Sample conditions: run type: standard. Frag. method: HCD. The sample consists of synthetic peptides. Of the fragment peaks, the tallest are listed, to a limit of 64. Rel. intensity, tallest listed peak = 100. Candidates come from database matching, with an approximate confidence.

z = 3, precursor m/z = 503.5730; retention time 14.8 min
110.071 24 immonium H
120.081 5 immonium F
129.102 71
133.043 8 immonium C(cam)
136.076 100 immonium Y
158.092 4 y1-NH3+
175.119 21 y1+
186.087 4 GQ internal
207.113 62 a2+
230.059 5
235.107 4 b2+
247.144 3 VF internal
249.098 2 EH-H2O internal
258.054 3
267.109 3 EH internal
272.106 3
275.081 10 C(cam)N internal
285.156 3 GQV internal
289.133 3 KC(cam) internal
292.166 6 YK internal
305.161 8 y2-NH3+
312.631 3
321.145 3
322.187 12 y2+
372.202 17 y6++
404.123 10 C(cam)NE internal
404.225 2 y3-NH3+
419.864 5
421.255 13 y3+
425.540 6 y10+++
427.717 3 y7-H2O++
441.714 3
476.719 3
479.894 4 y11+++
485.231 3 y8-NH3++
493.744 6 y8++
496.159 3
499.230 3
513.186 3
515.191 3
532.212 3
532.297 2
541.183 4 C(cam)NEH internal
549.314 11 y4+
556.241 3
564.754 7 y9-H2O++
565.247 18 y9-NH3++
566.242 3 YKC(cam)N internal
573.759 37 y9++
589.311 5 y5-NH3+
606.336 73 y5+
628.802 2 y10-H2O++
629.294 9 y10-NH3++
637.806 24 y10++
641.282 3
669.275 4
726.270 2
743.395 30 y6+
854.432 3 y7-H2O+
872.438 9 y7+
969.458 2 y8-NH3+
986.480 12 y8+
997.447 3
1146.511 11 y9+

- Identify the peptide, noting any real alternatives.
  AYKC(cam)NEHGQVFR [confident]